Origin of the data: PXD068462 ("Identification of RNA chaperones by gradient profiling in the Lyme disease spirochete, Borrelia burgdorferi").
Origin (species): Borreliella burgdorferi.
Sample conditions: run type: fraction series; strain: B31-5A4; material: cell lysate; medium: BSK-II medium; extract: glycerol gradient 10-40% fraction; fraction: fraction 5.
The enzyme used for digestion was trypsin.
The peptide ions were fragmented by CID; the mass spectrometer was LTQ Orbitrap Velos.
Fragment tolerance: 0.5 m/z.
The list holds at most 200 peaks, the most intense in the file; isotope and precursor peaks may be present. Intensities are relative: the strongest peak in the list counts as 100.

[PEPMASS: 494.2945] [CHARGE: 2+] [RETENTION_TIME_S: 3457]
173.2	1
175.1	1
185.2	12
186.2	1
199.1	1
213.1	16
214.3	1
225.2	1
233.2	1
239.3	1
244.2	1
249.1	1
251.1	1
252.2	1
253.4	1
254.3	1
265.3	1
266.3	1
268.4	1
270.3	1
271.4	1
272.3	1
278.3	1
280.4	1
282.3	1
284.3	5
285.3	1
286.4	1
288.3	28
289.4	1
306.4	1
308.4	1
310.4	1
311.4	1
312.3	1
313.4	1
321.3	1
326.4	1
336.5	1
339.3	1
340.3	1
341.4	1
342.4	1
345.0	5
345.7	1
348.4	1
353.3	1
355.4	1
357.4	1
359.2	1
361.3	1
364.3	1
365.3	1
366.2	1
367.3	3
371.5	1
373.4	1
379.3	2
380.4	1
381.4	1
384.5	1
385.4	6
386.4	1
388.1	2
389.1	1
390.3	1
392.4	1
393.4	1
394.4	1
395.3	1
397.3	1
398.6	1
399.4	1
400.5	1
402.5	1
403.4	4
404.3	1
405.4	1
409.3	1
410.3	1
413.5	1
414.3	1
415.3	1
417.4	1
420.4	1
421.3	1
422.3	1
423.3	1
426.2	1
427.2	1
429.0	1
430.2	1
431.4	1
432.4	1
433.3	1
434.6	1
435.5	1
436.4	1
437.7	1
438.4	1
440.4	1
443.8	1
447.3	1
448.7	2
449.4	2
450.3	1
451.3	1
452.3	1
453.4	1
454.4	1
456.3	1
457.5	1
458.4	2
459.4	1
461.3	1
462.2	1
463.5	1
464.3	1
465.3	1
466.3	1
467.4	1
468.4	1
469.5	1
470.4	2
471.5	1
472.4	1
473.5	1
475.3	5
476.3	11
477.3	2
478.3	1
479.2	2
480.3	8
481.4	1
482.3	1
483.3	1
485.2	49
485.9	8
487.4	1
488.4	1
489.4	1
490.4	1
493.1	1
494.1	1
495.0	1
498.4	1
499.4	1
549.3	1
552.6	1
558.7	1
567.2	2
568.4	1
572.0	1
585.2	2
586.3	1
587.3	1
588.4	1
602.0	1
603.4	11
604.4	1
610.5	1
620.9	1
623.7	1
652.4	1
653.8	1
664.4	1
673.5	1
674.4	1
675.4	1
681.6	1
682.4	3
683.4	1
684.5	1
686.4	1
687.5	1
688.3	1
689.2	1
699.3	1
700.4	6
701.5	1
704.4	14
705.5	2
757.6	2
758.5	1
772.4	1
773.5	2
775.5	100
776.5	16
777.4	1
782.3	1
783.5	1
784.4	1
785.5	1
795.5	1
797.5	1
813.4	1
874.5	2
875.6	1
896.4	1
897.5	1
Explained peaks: 288.3 = y2 +LR, 403.4 = y3 +D, 603.4 = y5 +IS, 704.4 = y6 +T, 775.5 = y7 +A, 213.1 = b2 +IV, 284.3 = b3 +A, 700.4 = b7, 379.3 = y7-H2O 2+, 367.3 = b4-H2O, 480.3 = b5-H2O, 682.4 = b7-H2O, 185.2 = a2, 485.2 = parent-H2O 2+, 404.3 = y3 M+1, 481.4 = b5-H2O M+1, 604.4 = y5 M+1, 683.4 = b7-H2O M+1, 701.5 = b7 M+1, 705.5 = y6 M+1, 776.5 = y7 M+1
Potential peptides:
  IVATISDLR, high, 99%
Mods: none | Elemental formula: C43H78N12O14 | Calculated monoisotopic mass: 986.5760 Da | Mass error: -1.6 ppm | Share of listed intensity explained: 69% | From protein: Pyruvate kinase (pyk, O51323) | Neutral mass: 986.574 Da | Residues the ladder does not order: I1-V2, I5-S6, L8-R9